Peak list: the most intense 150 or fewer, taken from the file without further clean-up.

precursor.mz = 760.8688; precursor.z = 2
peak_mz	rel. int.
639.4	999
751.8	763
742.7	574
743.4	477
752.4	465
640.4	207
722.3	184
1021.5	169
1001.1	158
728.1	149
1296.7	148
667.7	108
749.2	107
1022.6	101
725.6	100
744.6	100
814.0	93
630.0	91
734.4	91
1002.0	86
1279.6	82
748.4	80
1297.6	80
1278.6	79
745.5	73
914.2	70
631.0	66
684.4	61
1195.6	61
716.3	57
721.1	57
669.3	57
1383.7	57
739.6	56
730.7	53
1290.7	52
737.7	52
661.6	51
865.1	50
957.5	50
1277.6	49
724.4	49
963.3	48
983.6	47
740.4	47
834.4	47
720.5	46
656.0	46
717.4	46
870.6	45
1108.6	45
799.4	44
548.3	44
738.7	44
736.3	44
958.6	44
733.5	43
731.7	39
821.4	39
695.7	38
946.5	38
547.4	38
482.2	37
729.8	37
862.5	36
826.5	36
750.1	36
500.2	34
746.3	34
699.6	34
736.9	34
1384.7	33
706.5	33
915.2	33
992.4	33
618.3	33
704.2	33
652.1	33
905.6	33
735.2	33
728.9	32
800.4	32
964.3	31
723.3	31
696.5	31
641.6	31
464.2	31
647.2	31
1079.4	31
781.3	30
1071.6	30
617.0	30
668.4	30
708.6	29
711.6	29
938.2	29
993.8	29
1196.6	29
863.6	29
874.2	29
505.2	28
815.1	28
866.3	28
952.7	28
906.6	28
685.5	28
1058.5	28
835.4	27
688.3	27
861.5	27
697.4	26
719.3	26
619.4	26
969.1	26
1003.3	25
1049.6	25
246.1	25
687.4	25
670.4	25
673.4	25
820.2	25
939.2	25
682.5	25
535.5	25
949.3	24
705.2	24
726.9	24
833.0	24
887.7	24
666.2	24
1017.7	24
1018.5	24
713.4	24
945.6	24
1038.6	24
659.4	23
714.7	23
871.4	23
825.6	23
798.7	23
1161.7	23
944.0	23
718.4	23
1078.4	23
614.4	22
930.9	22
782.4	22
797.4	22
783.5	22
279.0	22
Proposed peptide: HSTSSPSDFTLSVR - 99%
Formula: C64H101N19O24 | Matched intensity: 20% | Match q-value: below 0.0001 | Precursor neutral mass: 1519.723 Da
Ions assigned: 722.3 [y6] | 1021.5 [y9] | 1108.6 [y10] | 1195.6 [y11] | 1296.7 [y12] | 1383.7 [y13] | 500.2 [b5] | 799.4 [b8] | 946.5 [b9] | 1279.6 [y12-NH3] | 482.2 [b5-H2O] | 666.2 [b7-H2O] | 781.3 [b8-H2O] | 751.8 [precursor-H2O^2] | 723.3 [y6 iso1] | 1022.6 [y9 iso1] | 1196.6 [y11 iso1] | 1297.6 [y12 iso1] | 1384.7 [y13 iso1]

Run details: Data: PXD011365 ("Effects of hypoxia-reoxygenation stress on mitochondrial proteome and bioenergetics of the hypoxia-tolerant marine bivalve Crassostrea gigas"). Biological source: Magallana gigas. Recorded for this sample: material: gill mitochondria; extract: phosphoprotein-enriched mitochondrial proteins. Cleaved with trypsin. MS2 resolution: low (0.5 m/z tolerance).